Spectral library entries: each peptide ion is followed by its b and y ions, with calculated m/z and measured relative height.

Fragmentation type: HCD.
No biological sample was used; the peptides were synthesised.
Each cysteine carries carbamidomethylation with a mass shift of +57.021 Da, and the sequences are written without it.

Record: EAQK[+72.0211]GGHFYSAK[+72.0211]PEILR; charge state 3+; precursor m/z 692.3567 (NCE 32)
(175.1190 21) y1
(201.0870 8) b2
(265.6685 1) y4++
(288.2030 8) y2
(314.1949 15) y5++
(329.1456 2) b3
(401.2871 10) y3
(414.2529 9) y6++
(464.2196 1) b8++
(529.2617 3) b4
(530.3297 7) y4
(589.2673 2) b10++
(627.3824 100) y5
(716.8828 1) y11++
(724.8439 1) b12++
(773.9042 9) y13++
(780.3635 3) b7
(827.4985 14) y6
(873.9623 9) y14++
(898.5356 9) y7
(937.9916 2) y15++
(973.5101 1) y16++
(985.5677 14) y8
(1148.6310 8) y9
(1248.5643 16) b11
(1295.6995 5) y10
(1489.7798 1) y12

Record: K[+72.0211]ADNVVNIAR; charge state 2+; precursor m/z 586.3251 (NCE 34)
(175.1190 16) y1
(246.1561 11) y2
(272.1605 19) b2
(359.2401 7) y3
(387.1874 19) b3
(473.2831 28) y4
(501.2303 8) b4
(572.3515 60) y5
(600.2988 10) b5
(671.4199 21) y6
(699.3672 1) b6
(785.4628 37) y7
(813.4101 1) b7
(900.4897 100) y8
(926.4942 1) b8
(971.5269 54) y9

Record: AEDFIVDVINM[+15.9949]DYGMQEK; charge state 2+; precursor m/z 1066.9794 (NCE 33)
(147.1128 16) y1
(201.0870 28) b2
(276.1554 12) y2
(316.1139 100) b3
(463.1823 45) b4
(535.2545 15) y4
(576.2664 10) b5
(592.2759 32) y5
(675.3348 19) b6
(755.3392 36) y6
(790.3618 13) b7
(870.3662 19) y7
(1131.4446 31) y9
(1244.5286 24) y10
(1458.6239 21) y12
(1557.6924 19) y13

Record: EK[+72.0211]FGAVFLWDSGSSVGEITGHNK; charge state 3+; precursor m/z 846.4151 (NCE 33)
(147.1128 7) y1
(261.1557 30) y2
(330.1660 60) b2
(398.2146 17) y3
(455.2361 36) y4
(477.2344 14) b3
(477.7538 3) y9++
(521.2698 5) y10++
(556.2838 51) y5
(605.2930 14) b5
(636.8126 11) y13++
(669.3679 33) y6
(704.3614 23) b6
(787.3657 24) y15++
(798.4105 13) y7
(843.9077 13) y16++
(851.4298 24) b7
(855.4319 100) y8
(917.4420 15) y17++
(954.5003 33) y9
(964.5139 16) b8
(966.9761 5) y18++
(1031.0055 5) y20++
(1041.5323 35) y10
(1104.5397 5) y21++
(1128.5643 24) y11
(1150.5931 3) b9
(1185.5858 43) y12
(1272.6179 53) y13
(1387.6448 69) y14
(1573.7241 47) y15
(1686.8082 12) y16

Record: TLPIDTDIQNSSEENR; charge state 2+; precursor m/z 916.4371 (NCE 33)
(175.1190 36) y1
(215.1390 20) b2
(289.1619 14) y2
(312.1918 6) b3
(418.2045 10) y3
(547.2471 8) y4
(634.2791 21) y5
(721.3111 31) y6
(809.3712 30) y14++
(835.3541 54) y7
(963.4126 92) y8
(1076.4967 67) y9
(1191.5237 37) y10
(1292.5713 54) y11
(1407.5983 100) y12
(1520.6824 21) y13
(1617.7351 33) y14

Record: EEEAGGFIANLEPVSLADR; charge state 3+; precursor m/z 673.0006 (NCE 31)
(175.1190 31) y1
(181.0951 3) y3++
(259.0925 20) b2
(290.1459 7) y2
(361.1830 2) y3
(379.2138 29) y7++
(388.1351 6) b3
(459.1722 1) b4
(474.2671 6) y4
(516.1936 1) b5
(561.2991 21) y5
(573.2151 7) b6
(649.3591 1) y12++
(660.3675 18) y6
(720.2835 14) b7
(757.4203 100) y7
(833.3676 10) b8
(886.4629 21) y8
(999.5469 5) y9
(1018.4476 7) b10
(1113.5898 6) y10
(1184.6270 1) y11